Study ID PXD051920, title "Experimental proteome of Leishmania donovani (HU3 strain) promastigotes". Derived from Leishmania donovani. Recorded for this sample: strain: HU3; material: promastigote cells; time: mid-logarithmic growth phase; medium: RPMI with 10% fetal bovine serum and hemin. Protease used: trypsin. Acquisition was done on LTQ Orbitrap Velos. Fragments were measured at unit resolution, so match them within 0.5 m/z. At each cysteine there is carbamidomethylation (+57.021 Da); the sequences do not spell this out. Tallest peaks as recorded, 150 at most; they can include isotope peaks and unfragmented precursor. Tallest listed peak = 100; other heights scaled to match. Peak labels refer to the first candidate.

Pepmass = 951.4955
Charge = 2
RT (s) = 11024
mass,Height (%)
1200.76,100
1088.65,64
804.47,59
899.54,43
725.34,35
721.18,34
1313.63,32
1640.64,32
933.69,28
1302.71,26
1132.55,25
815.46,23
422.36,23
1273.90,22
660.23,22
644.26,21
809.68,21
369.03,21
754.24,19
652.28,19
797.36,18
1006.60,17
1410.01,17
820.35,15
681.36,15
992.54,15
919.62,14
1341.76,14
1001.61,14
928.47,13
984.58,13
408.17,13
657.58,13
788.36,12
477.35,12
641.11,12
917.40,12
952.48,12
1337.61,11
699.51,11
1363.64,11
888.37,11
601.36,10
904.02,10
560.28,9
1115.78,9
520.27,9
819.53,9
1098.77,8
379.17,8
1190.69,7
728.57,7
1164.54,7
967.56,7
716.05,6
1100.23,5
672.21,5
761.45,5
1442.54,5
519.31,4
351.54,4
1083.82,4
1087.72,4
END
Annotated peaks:
657.58 → y12 2+
797.36 → b7-H2O
804.47 → y7
815.46 → b7
899.54 → y8-H2O
967.56 → b9-H2O
1087.72 → y10
1200.76 → y11
1313.63 → y12
1341.76 → b12
Proposed peptide: DDEQTLLGLLNESLVSR
Conf.: 0.90
Explained intensity: 28% | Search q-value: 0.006 | Precursor neutral mass: 1900.976 Da